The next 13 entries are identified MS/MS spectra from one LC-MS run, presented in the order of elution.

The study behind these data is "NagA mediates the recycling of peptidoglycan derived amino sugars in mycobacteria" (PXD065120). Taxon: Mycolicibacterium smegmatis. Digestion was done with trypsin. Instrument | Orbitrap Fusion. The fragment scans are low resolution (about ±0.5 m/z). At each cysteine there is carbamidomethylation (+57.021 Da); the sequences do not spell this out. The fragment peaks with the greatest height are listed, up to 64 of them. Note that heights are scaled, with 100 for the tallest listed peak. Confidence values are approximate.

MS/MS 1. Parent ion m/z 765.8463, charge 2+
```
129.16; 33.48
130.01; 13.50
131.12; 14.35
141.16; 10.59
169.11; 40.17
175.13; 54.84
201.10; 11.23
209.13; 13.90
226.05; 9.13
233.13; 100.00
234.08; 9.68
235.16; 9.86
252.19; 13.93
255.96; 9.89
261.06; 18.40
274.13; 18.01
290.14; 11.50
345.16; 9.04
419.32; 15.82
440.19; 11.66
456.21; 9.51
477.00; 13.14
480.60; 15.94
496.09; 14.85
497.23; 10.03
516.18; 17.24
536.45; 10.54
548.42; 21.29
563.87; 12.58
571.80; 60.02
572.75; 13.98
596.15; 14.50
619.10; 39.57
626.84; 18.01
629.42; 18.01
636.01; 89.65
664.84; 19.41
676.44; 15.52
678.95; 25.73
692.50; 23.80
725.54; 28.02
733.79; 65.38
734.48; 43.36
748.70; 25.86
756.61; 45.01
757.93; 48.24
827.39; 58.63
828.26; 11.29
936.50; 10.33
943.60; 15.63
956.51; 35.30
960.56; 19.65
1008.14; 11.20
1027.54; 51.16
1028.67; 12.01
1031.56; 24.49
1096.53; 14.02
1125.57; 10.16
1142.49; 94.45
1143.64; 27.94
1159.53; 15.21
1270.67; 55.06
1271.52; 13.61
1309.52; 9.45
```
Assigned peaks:
a(2)	233.13
y(10)	1142.49
y(11)++	636.01
y(10)++	571.80
y(7)	827.39
y(11)	1270.67
y(1)	175.13
y(9)	1027.54
y(5)	619.10
y(8)	956.51
y(10) isotope	1143.64
y(12)++	692.50
y(4)	548.42
b(2)	261.06
y(3)	419.32
y(11) isotope	1271.52
y(9) isotope	1028.67
y(2)	290.14
y(7) isotope	828.26
y(10)-NH3	1125.57
Ranked matches:
1. M[+15.9949]IKDAEAHAEEDR [confident, 99%]

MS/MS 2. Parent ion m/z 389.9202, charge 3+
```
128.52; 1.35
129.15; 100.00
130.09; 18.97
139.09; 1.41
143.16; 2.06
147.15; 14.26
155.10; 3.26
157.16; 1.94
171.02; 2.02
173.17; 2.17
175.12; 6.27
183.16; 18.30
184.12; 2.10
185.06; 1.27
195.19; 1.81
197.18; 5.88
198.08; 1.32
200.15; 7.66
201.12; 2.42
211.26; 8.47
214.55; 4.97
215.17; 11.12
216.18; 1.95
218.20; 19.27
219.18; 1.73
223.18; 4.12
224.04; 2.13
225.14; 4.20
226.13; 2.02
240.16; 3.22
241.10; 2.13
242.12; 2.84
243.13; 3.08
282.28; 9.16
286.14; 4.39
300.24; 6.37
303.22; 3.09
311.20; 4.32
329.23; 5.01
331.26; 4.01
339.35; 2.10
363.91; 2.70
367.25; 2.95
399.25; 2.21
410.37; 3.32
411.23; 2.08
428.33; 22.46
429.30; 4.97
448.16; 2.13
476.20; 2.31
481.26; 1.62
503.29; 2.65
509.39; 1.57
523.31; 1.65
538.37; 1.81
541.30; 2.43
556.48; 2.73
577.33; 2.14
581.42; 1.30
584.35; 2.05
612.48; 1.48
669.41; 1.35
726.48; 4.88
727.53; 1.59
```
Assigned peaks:
y(1)-H2O	129.15
y(4)	428.33
y(2)	218.20
b(2)-NH3	183.16
y(1)	147.15
b(3)	329.23
y(4) isotope	429.30
y(7)	726.48
b(3)-H2O	311.20
y(3)	331.26
y(5)	556.48
y(7)++	363.91
y(7) isotope	727.53
Ranked matches:
1. AKELGLKPIAK [confident, 99%]

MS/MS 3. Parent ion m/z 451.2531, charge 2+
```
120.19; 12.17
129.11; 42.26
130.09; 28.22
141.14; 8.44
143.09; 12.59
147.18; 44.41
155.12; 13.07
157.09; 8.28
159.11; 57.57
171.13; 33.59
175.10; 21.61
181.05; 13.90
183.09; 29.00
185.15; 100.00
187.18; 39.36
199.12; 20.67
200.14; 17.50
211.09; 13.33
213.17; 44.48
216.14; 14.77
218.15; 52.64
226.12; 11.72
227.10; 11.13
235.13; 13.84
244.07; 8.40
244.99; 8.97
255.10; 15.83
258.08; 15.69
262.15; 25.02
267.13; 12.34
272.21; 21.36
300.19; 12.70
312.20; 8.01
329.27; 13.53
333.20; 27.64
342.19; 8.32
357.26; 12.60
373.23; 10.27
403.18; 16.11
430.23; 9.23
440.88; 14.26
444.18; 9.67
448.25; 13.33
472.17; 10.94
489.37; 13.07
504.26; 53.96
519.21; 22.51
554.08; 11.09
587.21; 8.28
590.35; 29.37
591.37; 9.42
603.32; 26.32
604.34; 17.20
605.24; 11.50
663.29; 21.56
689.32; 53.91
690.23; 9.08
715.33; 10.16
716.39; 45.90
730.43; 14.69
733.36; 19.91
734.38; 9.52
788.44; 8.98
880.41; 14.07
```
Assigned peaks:
a(2)	185.15
y(7)	689.32
b(2)	213.17
y(1)	147.18
y(1)-H2O	129.11
y(6)	590.35
y(3)	333.20
y(2)	262.15
y(5)	519.21
y(4)	448.25
y(6) isotope	591.37
y(4)-H2O	430.23
y(7) isotope	690.23
y(8)	788.44
b(3)	312.20
Ranked matches:
1. IVVAADADK [confident, 99%]

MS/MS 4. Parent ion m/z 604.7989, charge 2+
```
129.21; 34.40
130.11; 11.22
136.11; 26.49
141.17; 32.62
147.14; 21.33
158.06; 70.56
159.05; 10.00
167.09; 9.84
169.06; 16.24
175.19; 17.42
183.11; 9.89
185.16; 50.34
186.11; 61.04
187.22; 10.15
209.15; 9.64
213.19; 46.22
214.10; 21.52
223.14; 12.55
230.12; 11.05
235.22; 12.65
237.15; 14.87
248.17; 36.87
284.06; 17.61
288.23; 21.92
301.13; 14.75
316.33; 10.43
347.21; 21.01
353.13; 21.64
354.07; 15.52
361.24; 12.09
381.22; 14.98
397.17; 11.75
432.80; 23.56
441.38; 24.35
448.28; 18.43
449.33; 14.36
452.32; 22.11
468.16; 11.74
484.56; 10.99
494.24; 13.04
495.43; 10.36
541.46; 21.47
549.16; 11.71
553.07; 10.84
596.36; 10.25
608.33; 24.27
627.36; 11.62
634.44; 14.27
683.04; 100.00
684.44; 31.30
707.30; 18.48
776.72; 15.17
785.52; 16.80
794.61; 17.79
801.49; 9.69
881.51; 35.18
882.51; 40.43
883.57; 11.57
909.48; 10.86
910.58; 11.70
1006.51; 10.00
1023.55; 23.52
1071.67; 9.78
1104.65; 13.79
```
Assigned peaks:
a(2)	158.06
b(2)	186.11
y(2)	248.17
y(5)	608.33
y(9)	1023.55
y(1)	147.14
y(3)	347.21
y(6)	707.30
b(2)-NH3	169.06
y(4)	494.24
b(4)-H2O	397.17
y(2)-H2O	230.12
y(8)	909.48
y(9)-NH3	1006.51
Ranked matches:
1. NANDSVNFVTK [confident, 99%]

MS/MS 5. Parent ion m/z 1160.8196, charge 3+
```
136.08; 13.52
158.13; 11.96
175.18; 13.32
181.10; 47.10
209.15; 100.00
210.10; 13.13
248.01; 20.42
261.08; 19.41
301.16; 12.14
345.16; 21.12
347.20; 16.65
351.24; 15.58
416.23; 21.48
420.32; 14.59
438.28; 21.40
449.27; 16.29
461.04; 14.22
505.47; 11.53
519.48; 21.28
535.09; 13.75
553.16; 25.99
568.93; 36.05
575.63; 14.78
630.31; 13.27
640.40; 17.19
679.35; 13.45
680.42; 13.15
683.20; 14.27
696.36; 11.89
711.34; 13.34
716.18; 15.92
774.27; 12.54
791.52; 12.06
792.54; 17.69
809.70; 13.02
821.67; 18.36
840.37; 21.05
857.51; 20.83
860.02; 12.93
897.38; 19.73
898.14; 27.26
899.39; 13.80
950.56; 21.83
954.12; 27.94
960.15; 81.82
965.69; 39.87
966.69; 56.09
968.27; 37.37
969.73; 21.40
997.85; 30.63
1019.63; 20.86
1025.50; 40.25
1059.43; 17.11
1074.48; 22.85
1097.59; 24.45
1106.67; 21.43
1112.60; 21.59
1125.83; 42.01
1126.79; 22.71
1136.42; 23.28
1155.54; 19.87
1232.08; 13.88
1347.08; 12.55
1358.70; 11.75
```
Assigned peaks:
b(2)	209.15
b(29)+++	960.15
a(2)	181.10
b(11)	968.27
b(30)+++	997.85
b(6)	553.16
b(13)-H2O	1136.42
b(5)	438.28
b(9)	840.37
y(11)	1019.63
b(10)	897.38
y(3)	261.08
b(24)+++	821.67
b(7)	640.40
b(10)++	449.27
b(6)-H2O	535.09
b(8)	711.34
y(23)+++	809.70
Ranked matches:
1. HAGGDDSAEGASVIDFAQHDSQHEGGDGELTENAG [probable, 90%]

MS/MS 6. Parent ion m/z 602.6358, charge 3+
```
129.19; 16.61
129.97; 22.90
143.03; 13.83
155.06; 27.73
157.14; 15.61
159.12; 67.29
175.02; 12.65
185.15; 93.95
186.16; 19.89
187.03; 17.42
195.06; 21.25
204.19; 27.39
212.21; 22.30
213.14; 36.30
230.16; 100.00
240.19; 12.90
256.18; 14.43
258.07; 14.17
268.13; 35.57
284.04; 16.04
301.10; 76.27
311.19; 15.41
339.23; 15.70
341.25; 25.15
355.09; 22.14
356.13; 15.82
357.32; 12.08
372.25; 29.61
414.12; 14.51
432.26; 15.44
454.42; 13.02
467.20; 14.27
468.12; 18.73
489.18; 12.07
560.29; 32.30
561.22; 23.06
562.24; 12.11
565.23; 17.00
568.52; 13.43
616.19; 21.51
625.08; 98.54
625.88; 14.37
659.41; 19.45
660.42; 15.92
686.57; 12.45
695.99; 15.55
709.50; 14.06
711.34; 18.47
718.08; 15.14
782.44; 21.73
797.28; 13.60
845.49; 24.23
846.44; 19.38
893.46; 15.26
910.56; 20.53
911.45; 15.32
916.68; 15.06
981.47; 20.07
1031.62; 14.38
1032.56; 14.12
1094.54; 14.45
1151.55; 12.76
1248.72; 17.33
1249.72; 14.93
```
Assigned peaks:
b(2)	230.16
y(12)++	625.08
b(3)	301.10
Imm-W	159.12
b(2)-NH3	213.14
b(4)	372.25
y(2)	204.19
y(3)	341.25
b(2)-H2O	212.21
y(7)	782.44
y(8)	910.56
y(9)	981.47
y(6)	711.34
y(12)	1248.72
y(1)-H2O	129.19
y(8) isotope	911.45
y(8)-NH3	893.46
y(13)++	718.08
y(12) isotope	1249.72
y(10)	1094.54
y(4)	454.42
y(11)	1151.55
Ranked matches:
1. DNAAWPGLAQAEQLHGK [confident, 99%]

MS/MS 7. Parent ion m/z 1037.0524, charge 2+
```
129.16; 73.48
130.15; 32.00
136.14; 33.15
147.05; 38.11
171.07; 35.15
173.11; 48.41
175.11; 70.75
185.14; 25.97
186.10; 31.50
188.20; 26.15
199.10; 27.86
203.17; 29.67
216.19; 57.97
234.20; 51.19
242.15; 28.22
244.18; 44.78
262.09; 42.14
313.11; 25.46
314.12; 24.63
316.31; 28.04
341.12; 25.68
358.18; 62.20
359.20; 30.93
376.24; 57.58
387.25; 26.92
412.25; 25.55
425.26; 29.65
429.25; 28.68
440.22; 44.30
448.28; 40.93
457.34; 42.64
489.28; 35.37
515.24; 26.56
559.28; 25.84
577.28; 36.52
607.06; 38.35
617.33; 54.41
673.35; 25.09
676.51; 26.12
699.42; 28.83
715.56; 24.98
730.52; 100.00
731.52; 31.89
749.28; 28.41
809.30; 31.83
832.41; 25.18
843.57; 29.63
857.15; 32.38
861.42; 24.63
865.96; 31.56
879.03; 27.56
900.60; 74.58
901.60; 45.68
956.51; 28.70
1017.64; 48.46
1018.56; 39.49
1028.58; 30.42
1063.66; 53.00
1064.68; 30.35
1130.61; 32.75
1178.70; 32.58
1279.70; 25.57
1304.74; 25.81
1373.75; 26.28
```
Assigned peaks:
y(1)-H2O	129.16
b(4)	358.18
a(3)	216.19
y(2)	234.20
y(10)	1017.64
b(2)	173.11
b(3)	244.18
b(5)-NH3	440.22
b(5)	457.34
y(4)	448.28
y(10) isotope	1018.56
b(12)++	607.06
y(1)	147.05
y(5)	577.28
y(11)	1130.61
b(14)++	699.42
a(5)	429.25
y(13)	1373.75
y(6)	676.51
y(5)-H2O	559.28
b(4)-NH3	341.12
y(8)	861.42
Ranked matches:
1. TAANVDKGWIGVNAVETISK [confident, 99%]

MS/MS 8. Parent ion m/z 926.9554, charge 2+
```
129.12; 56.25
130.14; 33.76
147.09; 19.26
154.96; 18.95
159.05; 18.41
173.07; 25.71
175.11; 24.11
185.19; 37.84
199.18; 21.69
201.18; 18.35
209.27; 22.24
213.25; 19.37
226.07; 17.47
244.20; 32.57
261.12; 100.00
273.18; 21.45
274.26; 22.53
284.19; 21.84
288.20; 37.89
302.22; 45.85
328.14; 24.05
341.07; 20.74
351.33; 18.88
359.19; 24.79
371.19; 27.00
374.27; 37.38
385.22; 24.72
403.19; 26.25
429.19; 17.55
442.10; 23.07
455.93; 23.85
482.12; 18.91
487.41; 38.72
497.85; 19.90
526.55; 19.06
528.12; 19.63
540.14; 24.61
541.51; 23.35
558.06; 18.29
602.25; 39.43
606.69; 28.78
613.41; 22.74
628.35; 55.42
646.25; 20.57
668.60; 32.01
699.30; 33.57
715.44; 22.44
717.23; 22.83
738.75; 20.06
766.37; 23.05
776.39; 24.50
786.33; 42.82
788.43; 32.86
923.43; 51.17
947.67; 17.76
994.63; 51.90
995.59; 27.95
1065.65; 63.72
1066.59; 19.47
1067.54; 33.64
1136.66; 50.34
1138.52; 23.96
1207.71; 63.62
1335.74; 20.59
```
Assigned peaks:
y(2)	261.12
y(10)	1065.65
y(12)	1207.71
y(1)-H2O	129.12
b(7)-H2O	628.35
y(9)	994.63
y(8)	923.43
y(11)	1136.66
b(3)	302.22
y(7)	786.33
y(5)	602.25
y(4)	487.41
y(3)	374.27
b(12)	1067.54
b(8)-H2O	699.30
b(9)	788.43
y(14)++	668.60
y(9) isotope	995.59
b(4)	403.19
b(2)	173.07
b(4)-H2O	385.22
y(16)++	776.39
b(13)	1138.52
b(8)	717.23
a(3)	274.26
y(6)	715.44
b(3)-H2O	284.19
y(14)	1335.74
b(7)	646.25
y(9)++	497.85
y(10) isotope	1066.59
y(1)	147.09
b(2)-H2O	154.96
Ranked matches:
1. DGETDGAAAAAHALDLINK [confident, 99%]

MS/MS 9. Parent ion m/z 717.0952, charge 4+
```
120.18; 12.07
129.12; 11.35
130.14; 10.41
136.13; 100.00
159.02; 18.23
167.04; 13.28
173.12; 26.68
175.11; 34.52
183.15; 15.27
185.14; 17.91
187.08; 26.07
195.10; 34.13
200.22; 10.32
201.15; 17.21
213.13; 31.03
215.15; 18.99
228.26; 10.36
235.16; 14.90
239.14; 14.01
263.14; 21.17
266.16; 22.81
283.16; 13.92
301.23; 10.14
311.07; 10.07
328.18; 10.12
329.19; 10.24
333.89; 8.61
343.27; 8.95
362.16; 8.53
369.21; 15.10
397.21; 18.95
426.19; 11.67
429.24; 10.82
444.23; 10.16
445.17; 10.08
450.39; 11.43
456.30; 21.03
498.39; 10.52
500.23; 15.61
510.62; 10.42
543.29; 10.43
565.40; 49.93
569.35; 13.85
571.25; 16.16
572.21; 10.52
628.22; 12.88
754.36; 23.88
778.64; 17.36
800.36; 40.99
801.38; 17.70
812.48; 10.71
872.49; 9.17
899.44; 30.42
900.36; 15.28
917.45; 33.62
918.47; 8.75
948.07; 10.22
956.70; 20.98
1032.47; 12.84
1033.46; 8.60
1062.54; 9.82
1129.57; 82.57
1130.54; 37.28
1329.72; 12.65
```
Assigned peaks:
Imm-Y	136.13
y(10)	1129.57
y(10)++	565.40
b(9)	800.36
y(10) isotope	1130.54
y(1)	175.11
b(2)	195.10
y(8)	917.45
b(10)	899.44
y(7)	754.36
b(3)	266.16
y(4)	456.30
b(4)++	215.15
y(3)++	185.14
b(9) isotope	801.38
b(6)	571.25
b(5)	500.23
b(10) isotope	900.36
y(3)	369.21
y(5)	569.35
a(2)	167.04
b(7)	628.22
y(9)	1032.47
y(12)	1329.72
Imm-F	120.18
b(10)++	450.39
b(4)	429.24
b(16)++	812.48
a(6)	543.29
b(11)	1062.54
b(8)++	343.27
y(8) isotope	918.47
Ranked matches:
1. GHAYAAGGDVYFDVLSLPDYGQLSGHR [confident, 99%]

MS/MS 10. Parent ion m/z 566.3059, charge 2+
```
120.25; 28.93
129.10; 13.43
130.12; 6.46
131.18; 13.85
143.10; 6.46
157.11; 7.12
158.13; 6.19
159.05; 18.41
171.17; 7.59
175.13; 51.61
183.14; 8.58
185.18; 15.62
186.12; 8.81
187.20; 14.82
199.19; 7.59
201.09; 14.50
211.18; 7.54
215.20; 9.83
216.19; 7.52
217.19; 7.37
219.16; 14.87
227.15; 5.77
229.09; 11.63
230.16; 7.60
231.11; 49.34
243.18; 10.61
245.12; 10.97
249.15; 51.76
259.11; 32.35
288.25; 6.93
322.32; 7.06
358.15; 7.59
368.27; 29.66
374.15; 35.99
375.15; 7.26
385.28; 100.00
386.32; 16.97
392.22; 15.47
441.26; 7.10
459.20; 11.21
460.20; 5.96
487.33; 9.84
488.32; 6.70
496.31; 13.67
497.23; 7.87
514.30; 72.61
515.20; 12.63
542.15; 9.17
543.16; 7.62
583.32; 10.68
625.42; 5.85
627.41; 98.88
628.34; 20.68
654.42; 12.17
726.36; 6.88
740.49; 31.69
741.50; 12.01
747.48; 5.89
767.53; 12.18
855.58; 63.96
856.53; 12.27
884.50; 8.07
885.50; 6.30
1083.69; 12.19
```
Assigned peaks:
y(3)	385.28
y(5)	627.41
y(4)	514.30
y(7)	855.58
a(2)	249.15
y(1)	175.13
b(3)-H2O	374.15
b(2)-H2O	259.11
y(6)	740.49
y(3)-NH3	368.27
Imm-F	120.25
y(5) isotope	628.34
y(3) isotope	386.32
b(3)	392.22
y(4)-H2O	496.31
y(4) isotope	515.20
y(7) isotope	856.53
y(6) isotope	741.50
b(4)-H2O	487.33
y(1)-H2O	157.11
y(2)	288.25
b(6)	747.48
Ranked matches:
1. EFDLLEPLR [confident, 99%]

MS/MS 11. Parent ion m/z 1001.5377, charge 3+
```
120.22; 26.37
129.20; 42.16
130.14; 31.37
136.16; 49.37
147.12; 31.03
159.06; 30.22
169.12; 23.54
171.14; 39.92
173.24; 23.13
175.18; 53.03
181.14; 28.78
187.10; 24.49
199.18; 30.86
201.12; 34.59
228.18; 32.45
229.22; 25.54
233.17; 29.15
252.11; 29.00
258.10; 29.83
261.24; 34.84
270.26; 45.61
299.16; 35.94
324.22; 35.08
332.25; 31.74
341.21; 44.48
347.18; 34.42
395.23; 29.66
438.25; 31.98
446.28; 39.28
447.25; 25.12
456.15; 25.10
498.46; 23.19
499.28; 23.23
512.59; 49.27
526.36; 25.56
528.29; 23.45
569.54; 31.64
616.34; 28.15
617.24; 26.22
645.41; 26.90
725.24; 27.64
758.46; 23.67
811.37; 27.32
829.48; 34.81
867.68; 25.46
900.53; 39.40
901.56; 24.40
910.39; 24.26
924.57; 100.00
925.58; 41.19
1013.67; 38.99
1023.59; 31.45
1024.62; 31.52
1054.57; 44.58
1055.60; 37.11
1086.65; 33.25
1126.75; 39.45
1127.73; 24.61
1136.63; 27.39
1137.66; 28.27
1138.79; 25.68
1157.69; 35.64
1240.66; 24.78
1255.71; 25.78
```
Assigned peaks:
Imm-Y	136.16
b(10)++	512.59
y(10)	1054.57
y(1)-H2O	129.20
b(2)	171.14
y(4)	446.28
y(10) isotope	1055.60
b(4)	299.16
y(3)	347.18
b(3)	228.18
b(10)	1023.59
y(1)	147.12
y(2)-H2O	258.10
y(6)	616.34
b(11)	1136.63
b(16)++	811.37
Imm-F	120.22
b(9)	910.39
y(9)++	499.28
Ranked matches:
1. IGGAPYLHTLISTVPTAANAGFYAGIVAEK [probable, 90%]

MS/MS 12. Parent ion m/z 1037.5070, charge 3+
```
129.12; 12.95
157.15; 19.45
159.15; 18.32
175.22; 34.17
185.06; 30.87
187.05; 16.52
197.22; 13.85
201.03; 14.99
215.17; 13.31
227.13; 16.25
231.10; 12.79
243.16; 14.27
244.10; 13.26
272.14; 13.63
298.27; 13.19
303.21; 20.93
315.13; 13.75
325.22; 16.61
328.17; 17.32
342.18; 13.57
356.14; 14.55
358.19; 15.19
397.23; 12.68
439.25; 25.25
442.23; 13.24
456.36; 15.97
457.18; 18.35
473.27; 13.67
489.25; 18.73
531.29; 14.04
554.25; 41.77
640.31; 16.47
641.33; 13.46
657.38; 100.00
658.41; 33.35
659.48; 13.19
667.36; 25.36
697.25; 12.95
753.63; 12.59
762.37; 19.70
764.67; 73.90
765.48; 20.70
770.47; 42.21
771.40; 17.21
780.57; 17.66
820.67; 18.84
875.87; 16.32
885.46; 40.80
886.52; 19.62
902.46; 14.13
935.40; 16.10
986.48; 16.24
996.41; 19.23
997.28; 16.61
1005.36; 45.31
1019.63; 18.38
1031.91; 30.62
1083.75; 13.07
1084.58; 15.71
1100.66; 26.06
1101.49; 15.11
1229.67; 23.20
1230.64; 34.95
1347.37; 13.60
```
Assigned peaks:
y(5)	657.38
y(17)++	1005.36
y(6)	770.47
y(7)	885.46
y(1)	175.22
y(5) isotope	658.41
prec-H2O+++	1031.91
y(9)	1100.66
y(10)	1229.67
y(2)	303.21
y(7) isotope	886.52
y(1)-H2O	157.15
y(3)	489.25
Imm-W	159.15
b(3)	328.17
y(6) isotope	771.40
a(2)	187.05
y(5)-NH3	640.31
y(8)	986.48
b(11)-H2O	1084.58
y(9) isotope	1101.49
b(9)	902.46
b(2)-H2O	197.22
b(2)	215.17
Ranked matches:
1. VDIAFNNAGISPPEDDLIENTDLPAWQR [probable, 90%]

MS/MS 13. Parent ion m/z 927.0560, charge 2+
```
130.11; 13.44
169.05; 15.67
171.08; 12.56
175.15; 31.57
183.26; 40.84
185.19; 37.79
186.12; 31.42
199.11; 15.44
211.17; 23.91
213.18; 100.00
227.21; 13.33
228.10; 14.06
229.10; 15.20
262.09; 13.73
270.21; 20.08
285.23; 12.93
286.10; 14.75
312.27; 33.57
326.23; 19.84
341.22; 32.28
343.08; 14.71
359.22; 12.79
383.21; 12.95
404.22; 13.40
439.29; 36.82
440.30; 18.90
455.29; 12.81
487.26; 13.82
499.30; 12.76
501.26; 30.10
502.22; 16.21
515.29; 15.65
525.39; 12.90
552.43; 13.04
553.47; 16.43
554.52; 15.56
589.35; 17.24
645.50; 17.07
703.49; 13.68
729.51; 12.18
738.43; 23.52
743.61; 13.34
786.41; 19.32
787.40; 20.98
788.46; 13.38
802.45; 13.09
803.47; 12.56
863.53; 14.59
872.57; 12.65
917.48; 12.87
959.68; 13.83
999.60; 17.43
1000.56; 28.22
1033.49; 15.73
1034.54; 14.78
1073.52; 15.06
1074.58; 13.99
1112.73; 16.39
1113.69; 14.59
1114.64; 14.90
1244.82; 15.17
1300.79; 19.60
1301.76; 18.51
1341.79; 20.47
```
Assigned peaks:
b(2)	213.18
a(2)	185.19
b(3)	312.27
y(12)	1300.79
y(12) isotope	1301.76
y(5)	645.50
b(6)	553.47
y(9)	1033.49
y(4)-NH3	515.29
y(7)	863.53
y(1)-NH3	130.11
y(3)	404.22
a(6)	525.39
Ranked matches:
1. VLVIGAGPIGLFAIQWAK [probable, 90%]